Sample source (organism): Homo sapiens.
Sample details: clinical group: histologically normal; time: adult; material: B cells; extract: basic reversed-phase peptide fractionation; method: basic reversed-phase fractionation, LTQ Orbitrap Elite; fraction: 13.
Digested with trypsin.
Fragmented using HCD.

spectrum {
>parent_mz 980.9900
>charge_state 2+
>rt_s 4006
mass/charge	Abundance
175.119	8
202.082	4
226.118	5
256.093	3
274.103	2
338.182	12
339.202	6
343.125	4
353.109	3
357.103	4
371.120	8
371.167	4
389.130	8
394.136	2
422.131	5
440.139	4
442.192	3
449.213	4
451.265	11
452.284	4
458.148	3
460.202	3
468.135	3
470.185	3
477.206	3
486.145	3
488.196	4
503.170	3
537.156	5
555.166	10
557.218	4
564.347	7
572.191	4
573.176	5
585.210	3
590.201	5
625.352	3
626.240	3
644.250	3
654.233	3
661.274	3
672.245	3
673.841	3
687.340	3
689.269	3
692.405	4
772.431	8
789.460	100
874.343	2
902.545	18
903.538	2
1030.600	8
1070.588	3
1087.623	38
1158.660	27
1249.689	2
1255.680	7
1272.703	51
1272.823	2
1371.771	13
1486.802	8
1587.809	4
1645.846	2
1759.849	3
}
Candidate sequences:
- SNN(+0.98)GTDVNAGQIPQLLYR | 0.95
Modified residues: deamidation on N3
Error: +0.2 ppm
Taxon: Homo sapiens
Observed mass: 1959.965 Da
Labelled peaks: 175.12 y1 | 202.08 b2 | 226.12 int(PQ) | 256.09 int(N(+0.98)GT-H2O) | 274.10 int(N(+0.98)GT) | 338.18 y2 | 339.20 int(QIP) | 357.10 b4-NH3 | 371.17 int(NAGQ) | 389.13 int(N(+0.98)GTD) | 451.27 y3 | 452.28 int(IPQL) | 458.15 b5-NH3 | 564.35 y4 | 572.19 b6-H2O | 573.18 b6-NH3 | 590.20 b6 | 661.27 a7 | 672.25 b7-NH3 | 689.27 b7 | 692.41 y5 | 772.43 y6-NH3 | 789.46 y6 | 874.34 b9 | 902.55 y7 | 1030.60 y8 | 1070.59 y9-NH3 | 1087.62 y9 | 1158.66 y10 | 1255.68 y11-NH3 | 1272.70 y11 | 1371.77 y12 | 1486.80 y13